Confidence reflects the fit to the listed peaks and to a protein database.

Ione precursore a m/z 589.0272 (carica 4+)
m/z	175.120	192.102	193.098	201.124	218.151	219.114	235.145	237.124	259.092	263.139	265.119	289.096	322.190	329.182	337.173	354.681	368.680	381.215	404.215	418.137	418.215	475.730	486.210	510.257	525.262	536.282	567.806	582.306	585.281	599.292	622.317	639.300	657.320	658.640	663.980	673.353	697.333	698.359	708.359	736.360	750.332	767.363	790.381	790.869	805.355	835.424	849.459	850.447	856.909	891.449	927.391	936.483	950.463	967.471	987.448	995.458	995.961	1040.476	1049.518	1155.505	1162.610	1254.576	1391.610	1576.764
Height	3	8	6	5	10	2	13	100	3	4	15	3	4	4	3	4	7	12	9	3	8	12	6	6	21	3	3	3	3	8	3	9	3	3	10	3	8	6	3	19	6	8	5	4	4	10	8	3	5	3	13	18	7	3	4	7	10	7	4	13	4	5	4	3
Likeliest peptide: TYVGGYHALHVDLC(+57.02)QEEYAK (confidence 99%)
Elemental formula: C105H153N27O33S | Theoretical neutral mass: 2352.0845 Da | Precursor error: -2.0 ppm | Cleavages seen: 12 of 19 | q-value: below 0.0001 | Source protein: Serine aminopeptidase S33 domain-containing protein (FUG_LOCUS512000, A0A4E9EKP0) | Protein positions: 312-331 | Stretches of unproven order: T1-Y2, G4-Y6, H7-H10, A19-K20
Explained peaks:
218.151  y2
381.215  y3
510.257  y4
639.300  y5
767.363  y6
927.391  y7
1040.476  y8
1155.505  y9
1254.576  y10
856.909  y14++
995.458  y17++
663.980  y17+++
265.119  b2
657.320  b12++
201.124  y2-NH3
750.332  y6-NH3
237.124  a2
235.145  int(YV-CO)
259.092  int(EE)
263.139  int(YV)
289.096  int(C(+57.02)Q)
322.190  int(HAL)
418.137  int(C(+57.02)QE)
995.961  y17++ isotope

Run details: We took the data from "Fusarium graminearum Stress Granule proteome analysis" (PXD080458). This sample is of Fusarium graminearum origin. Sample conditions: extract: stress granule-enriched fraction. The protein sample was treated with trypsin for digestion. Mass spectrometer used: Q Exactive.